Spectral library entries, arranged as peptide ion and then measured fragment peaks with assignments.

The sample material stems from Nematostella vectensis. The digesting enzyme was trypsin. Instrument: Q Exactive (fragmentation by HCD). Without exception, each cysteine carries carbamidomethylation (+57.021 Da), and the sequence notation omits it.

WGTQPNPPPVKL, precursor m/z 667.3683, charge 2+
101.072;22 imm. Q
102.056;11
104.054;4
110.072;24
116.071;4
120.081;43
129.103;100
130.066;16
130.087;5
132.081;11
133.043;3
136.076;59
143.083;4
143.118;13
147.077;4
147.113;16
156.077;5
159.078;8
159.092;54 imm. W
159.113;11
169.098;4
169.134;9
170.061;12
171.079;7
171.114;17
173.130;8
175.120;14
183.114;3
185.130;3
185.165;19
187.109;9
187.145;29
197.129;16
199.108;5
199.181;4
201.124;20
203.104;5
212.104;21
213.087;4
213.161;9
215.139;19
217.082;4
221.129;10
226.120;12
226.156;9
227.082;11
227.103;6
228.136;5
229.120;10
230.078;4
230.114;13
242.116;4
244.109;14 b2
244.130;4
244.167;19
251.151;4
254.151;8
258.146;12
260.198;39 y2
269.125;4
270.147;4
284.197;8
292.130;5
310.119;5
310.213;21
316.152;5
325.190;5
327.144;10 b3-H2O
328.128;4
344.174;14
345.156;19 b3
362.185;12
391.236;13 internal PPPV
438.178;5
444.207;4
455.203;13 b4-H2O
456.189;4 b4-NH3
456.317;14 y4
473.215;11 b4
519.330;16 internal PPPVK
532.327;27
553.374;19 y5
650.427;88 y6
658.854;5 prec-NH3²⁺
684.314;10 b6
764.467;4 y7
775.448;4
802.352;4
803.342;5
849.382;4
861.523;62 y8
948.441;3
972.552;5 y9-NH3
1046.468;4
1047.473;12
1074.530;3 b10
1118.577;4
1119.541;10
1130.521;3
1147.651;17 y11
Conf.: probable

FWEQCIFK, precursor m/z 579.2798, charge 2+
84.045;4 imm. E-H2O
84.082;8 imm. K-NH3
86.092;2
86.097;58 imm. L/I
91.601;3
97.721;1
97.727;2
101.072;4 imm. Q
102.056;4 imm. E
103.055;3
104.054;3
104.108;1
110.072;5
117.103;6
118.066;1
120.074;2
120.081;100 imm. F
129.103;13 y1-H2O
130.066;9
130.087;6 y1-NH3
132.081;12
133.044;5 imm. C(cam)
136.076;13
143.118;3
147.092;4
147.113;12 y1
156.077;2
157.134;5
159.079;1
159.092;24 imm. W
166.087;1
170.061;8
175.087;78
175.120;3
183.151;1
184.074;1
185.130;3
185.165;9
187.087;14
187.145;8
197.129;4
199.182;1
201.124;4
207.114;14
213.161;10
215.140;18
219.150;2
223.109;5
231.171;8
235.108;48
243.134;2
247.145;4
253.130;5
260.107;9
262.103;2
265.155;3
274.121;4 internal CI
279.173;1
284.162;6
284.197;3
289.157;2
294.182;16 y2
300.138;5
301.156;8
302.161;8
303.172;3
306.161;41 a2
309.121;2
314.208;5
316.129;3 internal WE
318.183;8
327.133;2
334.153;18 b2
339.141;1
348.193;32
364.172;1
372.192;1
400.129;8 internal EQC-H2O
407.266;5 y3
418.142;8 internal EQC
419.264;3
422.203;2
429.746;3
440.214;2
452.229;2
457.748;2
463.199;4 b3
497.228;6 y7-NH3²⁺
513.213;4
531.226;2 internal EQCI
567.298;9 y4
604.224;1 internal WEQC
606.363;3
678.334;7 y5-NH3
695.357;12 y5
806.390;9 y6-H2O
807.379;5 y6-NH3
824.400;54 y6
858.477;2
1010.477;13 y7
Conf.: confident

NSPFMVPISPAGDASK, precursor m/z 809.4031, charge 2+
120.081;26 imm. F
129.066;3
129.103;12 y1-H2O
130.065;3
136.076;28
147.114;3 y1
155.082;8
159.093;10
171.113;6
173.129;3
174.088;3 a2
175.120;6
183.149;3
185.166;3
201.124;8
202.083;2 b2
203.104;32
203.121;2
211.146;2
215.139;8
216.098;5
217.134;12
221.092;5
226.119;2 internal PAG
228.135;3
229.119;5
233.166;27
240.099;2
240.171;2
243.134;13
245.130;17
249.160;5
261.161;44
262.160;5
270.107;2
281.125;3 b3-H2O
284.199;6
286.141;2
287.149;2
297.135;2
298.179;2 internal PIS
299.136;5 b3
315.146;8
350.138;3
356.192;2
374.246;6
376.170;30 internal PFM
390.203;2
391.238;3
396.189;2
407.143;9
418.209;2 a4
419.234;3
429.180;7 b4-NH3
446.205;7 b4
447.244;7
458.226;8
460.199;2 y5-NH3
461.188;6
470.261;5
475.239;13 internal PFMV
477.237;3 y5
478.211;10
501.247;3
559.231;2 b5-H2O
560.222;6 b5-NH3
577.240;9 b5
631.294;3
638.323;5
645.326;16 y7
658.306;7 b6-H2O
659.289;12 b6-NH3
676.312;9 b6
732.351;11 y8
791.394;6
826.411;2
840.462;15
878.408;7
911.523;2
924.467;2 y10-H2O
927.473;12
942.492;100 y10
984.493;2
985.517;2
1005.484;2
1014.525;12
1041.566;13 y11
1056.511;5
1115.573;21
1132.643;3
1146.565;5
1147.564;5
1172.603;7 y12
1226.612;3
1244.616;18
1319.666;5 y13
1357.697;9
1415.733;2
1416.731;2 y14
1429.751;2
Conf.: confident

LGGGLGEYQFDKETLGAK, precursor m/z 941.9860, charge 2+
130.087;21 y1-NH3
133.044;6
136.076;33 imm. Y
141.428;5
147.113;34 y1
159.093;6
171.113;7 b2
172.072;6 internal GGG
183.150;42
192.102;6
193.098;6
200.140;7 a3
201.124;12 y2-NH3
211.145;11
213.088;5
218.150;24 y2
218.508;8
228.135;6 b3
232.073;5
234.605;5
237.124;100
242.151;13 internal LGA
257.161;24 y3-H2O
265.118;10
272.169;6
275.172;56 y3
285.156;55 b4
326.173;30
345.196;5
346.125;8
347.138;5
357.178;5 internal GLGE
370.247;36 y4-H2O
375.176;5
388.257;10 y4
427.270;9
438.214;5
459.207;10
467.160;6
489.302;12 y5
516.751;6
527.211;7
555.352;23
556.314;6 a7
566.292;6 b7-H2O
584.308;7 b7
594.283;24
623.290;6
645.282;6
650.345;9
680.335;8
691.881;6
734.343;6
743.370;6 y13²⁺
743.888;7
746.442;24 y7
747.362;8 b8
760.397;9
799.906;10 y14²⁺
828.927;11
854.065;11
854.392;26
856.936;22 y16²⁺
861.471;23 y8
868.930;8 b17²⁺
885.443;11 y17²⁺
887.901;6
911.426;8
922.427;7
923.430;12
924.440;13
932.977;32 prec-H2O²⁺
1008.539;34 y9
1020.485;8
1043.053;6
1069.490;7
1100.582;11
1119.580;8 y10-NH3
1136.590;31 y10
1137.543;6
1175.520;20
1232.570;9
1272.566;10
1281.099;20
1299.659;24 y11
1300.672;30 y11 isotope
1428.692;8 y12
1467.728;7 y13-H2O
1485.728;41 y13
1523.650;12
1608.781;9 b15
Conf.: confident

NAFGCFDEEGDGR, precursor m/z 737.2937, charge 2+
103.055;2
110.072;6
113.071;5
120.073;3
120.081;100 imm. F
126.818;3
126.826;5
129.103;27
130.051;2
133.043;15 imm. C(cam)
136.076;13
141.066;16
147.077;10
147.112;2
158.093;61 a2
175.119;6 y1
181.098;3
183.149;2
186.088;58 b2
186.124;5
187.072;3 internal EG
191.119;8 internal AF-CO
199.180;5
201.124;2
204.098;7
205.098;6 internal FG
212.104;19
213.086;2
215.140;5
218.059;5 internal GC
219.113;3 internal AF
227.176;6
229.118;6
230.114;6
232.141;49 y2
243.134;13
245.077;2 internal DE
247.145;2
248.124;7
262.104;7
263.104;3 internal FD
274.120;12
280.112;2
284.124;13
288.119;2
301.152;61
304.130;2
305.162;2 a3
315.143;9 b3-H2O
316.130;12 b3-NH3
325.187;5
333.119;2
333.157;45 b3
337.134;6
343.199;2
365.128;12 internal FGC
371.176;2
377.180;2
390.178;3 b4
390.240;7
403.205;3
404.190;22 y4
409.171;5
414.235;2
468.266;2
501.760;5
522.248;2
529.781;5
533.238;14 y5
542.704;5 y9²⁺
633.317;2
644.262;5 y6-H2O
644.751;9 y11²⁺
662.277;22 y6
663.268;5
701.347;7
719.380;2
727.888;2
746.397;5
753.396;3
759.289;2 y7-H2O
777.304;34 y7
840.439;2
841.446;4
924.371;46 y8
930.524;4
1002.495;5
1057.554;3
1058.560;4
1064.616;2
1076.485;2
1084.402;20 y9
1123.412;2 y10-H2O
1141.425;92 y10
1151.415;2
1170.616;6
1171.643;34
1173.634;2
1288.494;32 y11
1369.491;5
Conf.: confident